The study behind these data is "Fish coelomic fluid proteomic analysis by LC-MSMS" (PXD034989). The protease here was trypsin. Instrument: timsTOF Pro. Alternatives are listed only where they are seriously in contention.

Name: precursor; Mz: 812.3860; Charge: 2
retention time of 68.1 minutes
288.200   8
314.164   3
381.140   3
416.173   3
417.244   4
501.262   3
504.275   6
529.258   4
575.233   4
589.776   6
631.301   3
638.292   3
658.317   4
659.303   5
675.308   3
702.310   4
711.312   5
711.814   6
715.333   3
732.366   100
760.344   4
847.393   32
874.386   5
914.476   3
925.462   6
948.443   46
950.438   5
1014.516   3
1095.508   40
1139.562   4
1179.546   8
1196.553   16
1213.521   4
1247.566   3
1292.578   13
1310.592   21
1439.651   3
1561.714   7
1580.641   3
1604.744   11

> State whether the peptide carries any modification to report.
No reportable modification.

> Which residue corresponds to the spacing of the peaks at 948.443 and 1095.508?
The spacing of 147.065 matches phenylalanine (F), whose residue mass is 147.068.

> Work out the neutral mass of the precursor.
1622.757 Da, obtained as 2 × (m/z − 1.00728).

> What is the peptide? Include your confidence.
AIENTFTDPMSEIR (very high, 99%)

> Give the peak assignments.
ion	m/z
y2	288.200
y3	417.244
a5	501.262
y4	504.275
b5	529.258
y10-H2O++	589.776
b6-H2O	658.317
b6-NH3	659.303
y12-H2O++	711.312
y12-NH3++	711.814
y6-NH3	715.333
y6	732.366
b7-NH3	760.344
y7	847.393
b8-H2O	874.386
y8	948.443
y9	1095.508
y10	1196.553
y11-H2O	1292.578
y11	1310.592
y12	1439.651

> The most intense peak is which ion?
m/z 732.366: y6, the last 6 residues (PMSEIR), charge 1+.

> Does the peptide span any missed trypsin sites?
None.

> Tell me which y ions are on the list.
y2, y3, y4, y6, y7, y8, y9, y10, y11 and y12.

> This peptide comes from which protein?
trypsin (LOC113041663, A0A6P6J7B0, Carassius auratus), residues 311 to 324 (not unique: other genes encoding it, 6).